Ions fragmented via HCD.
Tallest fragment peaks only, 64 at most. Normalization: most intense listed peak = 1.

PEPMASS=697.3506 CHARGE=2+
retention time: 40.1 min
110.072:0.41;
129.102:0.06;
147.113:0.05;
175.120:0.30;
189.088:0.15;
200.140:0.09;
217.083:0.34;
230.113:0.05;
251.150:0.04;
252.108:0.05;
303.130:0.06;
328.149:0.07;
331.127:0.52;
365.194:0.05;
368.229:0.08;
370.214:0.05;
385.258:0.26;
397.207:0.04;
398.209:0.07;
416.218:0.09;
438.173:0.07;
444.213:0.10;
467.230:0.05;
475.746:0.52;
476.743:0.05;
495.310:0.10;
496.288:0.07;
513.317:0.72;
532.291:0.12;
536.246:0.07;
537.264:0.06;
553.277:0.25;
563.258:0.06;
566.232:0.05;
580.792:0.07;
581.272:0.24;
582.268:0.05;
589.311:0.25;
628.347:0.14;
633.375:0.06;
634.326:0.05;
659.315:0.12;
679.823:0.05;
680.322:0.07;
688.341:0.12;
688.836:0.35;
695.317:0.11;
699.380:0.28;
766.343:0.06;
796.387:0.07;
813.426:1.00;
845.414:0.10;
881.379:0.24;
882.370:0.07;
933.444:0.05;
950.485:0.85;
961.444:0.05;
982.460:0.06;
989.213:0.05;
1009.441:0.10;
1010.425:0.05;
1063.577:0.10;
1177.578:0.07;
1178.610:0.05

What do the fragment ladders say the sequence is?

With a charge of 2+, the precursor at m/z 697.3506 amounts to 1392.687 Da as a neutral molecule.

Starting from water plus a proton (19.018), the y series reads from the C-terminus:
y1 175.120: +156.102 = R
y3 385.258: +210.138 = perhaps L/I + P (order unknown)
y4 513.317: +128.059 = Q
y5 628.347: +115.030 = D
y6 699.380: +71.033 = A
y7 813.426: +114.046 = N
y8 950.485: +137.059 = H
y9 1063.577: +113.092 = L/I
Spacing between the final y ion and MH+: 330.12 = an unresolved gap

With a proton (1.007) as the starting point, the b ladder from the N-terminus reads:
b2 217.083: +216.076 = perhaps D + T, or E + S (order unknown)
b3 331.127: +114.044 = N
b4 444.213: +113.086 = L/I
b5 581.272: +137.059 = H
b6 695.317: +114.045 = N
b(n) 881.379: +186.062 = perhaps W, or A + D, or E + G (order unknown)
b(n) 1009.441: +128.062 = Q
From the end of the b ladder to the whole peptide (MH+, less water): 366.24 = an unresolved gap

Partial sequence: (216.076 Da)NLHNADQ(210.138 Da)R. Each L may be isoleucine.

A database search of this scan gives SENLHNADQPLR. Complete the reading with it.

The gap of 216.076 is SE, calculated 216.075.
The gap of 210.138 is PL, calculated 210.137.
Whole peptide: calculated 1392.675 Da, measured 1392.687.

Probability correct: 0.99
Fragment matches: y1 +R at 175.120, y3 +PL at 385.258, y4 +Q at 513.317, y5 +D at 628.347, y6 +A at 699.380, y7 +N at 813.426, y8 +H at 950.485, y8^2+ at 475.746, y9 +L at 1063.577, y9^2+ at 532.291, y10^2+ +N at 589.311, b2 +SE at 217.083, b3 +N at 331.127, b4 +L at 444.213, b5 +H at 581.272, b6 +N at 695.317, b8 +AD at 881.379, b9 +Q at 1009.441, y3-NH3 at 368.229, y4-H2O at 495.310, y4-NH3 at 496.288, y7-H2O^2+ at 398.209, y8-NH3^2+ at 467.230, y10-NH3^2+ at 580.792, b5-H2O at 563.258, a2 at 189.088, a3 at 303.130, a4 at 416.218, a5 at 553.277, parent-H2O^2+ at 688.341, parent-NH3^2+ at 688.836, int(LH) at 251.150, int(HN) at 252.108, int(NLH) at 365.194, int(HNAD) at 438.173, imm. H at 110.072